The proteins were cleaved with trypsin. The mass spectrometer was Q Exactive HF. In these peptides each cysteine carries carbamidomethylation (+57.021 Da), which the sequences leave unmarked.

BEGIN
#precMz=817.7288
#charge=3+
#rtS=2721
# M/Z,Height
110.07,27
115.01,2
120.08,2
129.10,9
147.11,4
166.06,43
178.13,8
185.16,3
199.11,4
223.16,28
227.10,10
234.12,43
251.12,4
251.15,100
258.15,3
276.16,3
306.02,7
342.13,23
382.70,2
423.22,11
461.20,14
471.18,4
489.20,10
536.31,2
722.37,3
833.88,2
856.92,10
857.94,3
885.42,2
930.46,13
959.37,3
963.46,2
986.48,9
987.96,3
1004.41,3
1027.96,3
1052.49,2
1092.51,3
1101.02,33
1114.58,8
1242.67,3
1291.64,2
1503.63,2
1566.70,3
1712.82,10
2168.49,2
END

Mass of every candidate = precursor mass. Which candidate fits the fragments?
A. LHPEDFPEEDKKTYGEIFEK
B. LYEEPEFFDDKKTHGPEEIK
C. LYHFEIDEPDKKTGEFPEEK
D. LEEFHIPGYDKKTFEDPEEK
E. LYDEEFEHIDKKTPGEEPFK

A, peptide LHPEDFPEEDKKTYGEIFEK.

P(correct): 0.99
Assigned peaks:
| m/z | ion |
|---|---|
| 110.07 | imm(H) |
| 120.08 | imm(F) |
| 129.10 | y1-H2O |
| 147.11 | y1 |
| 199.11 | internal PE-CO |
| 223.16 | a2 |
| 227.10 | internal PE |
| 251.15 | b2 |
| 258.15 | y2-H2O |
| 276.16 | y2 |
| 342.13 | internal PED |
| 423.22 | y3 |
| 489.20 | internal PEDF |
| 536.31 | y4 |
| 722.37 | y6 |
| 856.92 | y14^2+ |
| 885.42 | y7 |
| 930.46 | y15^2+ |
| 986.48 | y8 |
| 987.96 | y16^2+ |
| 1052.49 | y17^2+ |
| 1092.51 | y18-NH3^2+ |
| 1101.02 | y18^2+ |
| 1114.58 | y9 |
| 1242.67 | y10 |
| 1712.82 | y14 |